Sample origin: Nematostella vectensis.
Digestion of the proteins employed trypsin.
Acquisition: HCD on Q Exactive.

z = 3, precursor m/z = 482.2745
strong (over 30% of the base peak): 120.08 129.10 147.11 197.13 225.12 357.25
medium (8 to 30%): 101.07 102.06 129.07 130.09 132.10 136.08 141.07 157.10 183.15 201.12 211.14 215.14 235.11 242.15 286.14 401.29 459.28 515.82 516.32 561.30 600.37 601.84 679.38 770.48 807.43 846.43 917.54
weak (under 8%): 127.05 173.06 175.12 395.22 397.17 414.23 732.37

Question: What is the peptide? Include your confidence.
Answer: {"ELGDIFGIKDPLK": 0.99}

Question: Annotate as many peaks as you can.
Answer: y1 +K at 147.11; y3 +PL at 357.25; y5 +KD at 600.37; y7 +GI at 770.48; y8 +F at 917.54; y8 2+ at 459.28; y9 2+ +I at 515.82; y11 2+ +GD at 601.84; y1-H2O at 129.10; y1-NH3 at 130.09; b2-H2O at 225.12; b4-H2O at 397.17; a1 at 102.06; a2 at 215.14; internal-GD at 173.06; internal-PL-CO at 183.15; internal-PL at 211.14; internal-LGD at 286.14; internal-GIKD at 414.23; imm(F) at 120.08

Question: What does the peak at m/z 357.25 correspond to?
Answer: Peak m/z 357.25 -> y3: the last 3 residues (PLK), charge 1+.